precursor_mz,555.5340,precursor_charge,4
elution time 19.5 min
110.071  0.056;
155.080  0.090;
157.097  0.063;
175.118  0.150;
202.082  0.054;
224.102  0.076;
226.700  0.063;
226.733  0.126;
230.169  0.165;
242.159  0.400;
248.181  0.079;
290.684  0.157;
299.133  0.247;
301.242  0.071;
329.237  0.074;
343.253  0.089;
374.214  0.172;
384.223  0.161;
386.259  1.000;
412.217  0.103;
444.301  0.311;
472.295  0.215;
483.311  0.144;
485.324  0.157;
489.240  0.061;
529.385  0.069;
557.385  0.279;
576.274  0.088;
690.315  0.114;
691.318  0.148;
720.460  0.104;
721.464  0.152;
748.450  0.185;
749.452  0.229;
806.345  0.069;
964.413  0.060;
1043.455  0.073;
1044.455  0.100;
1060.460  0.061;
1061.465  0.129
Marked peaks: {"b2": 386.259, "internal-PSGG": 299.133, "b6": 748.450, "y3": 374.214, "whole tag": 230.169, "y1": 175.118, "b3": 483.311, "y6": 690.315, "a6": 720.460, "internal-PSGGL": 412.217, "y5": 576.274, "b1": 329.237, "a1": 301.242, "y4": 489.240, "y10": 1060.460, "internal-SGG": 202.082}
Assignment: (tmt)-VGPPPAPSGGLPGTDNSDQAR
Certainty: high, 99%
Calculated mass: 2218.1181 Da; Mass error: -5.0 ppm; Matched intensity: 45%; Neutral mass: 2218.107 Da; Order not fixed by the main ion series: P4-A6, P7-L11, P12-D15, Q19-A20

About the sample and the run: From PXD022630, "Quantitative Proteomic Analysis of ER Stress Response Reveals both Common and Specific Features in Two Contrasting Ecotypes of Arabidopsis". organism=Arabidopsis thaliana. Conditions of this sample: material: whole seedlings. Digestion of the proteins employed trypsin. Instrument = Q Exactive; fragmentation = HCD.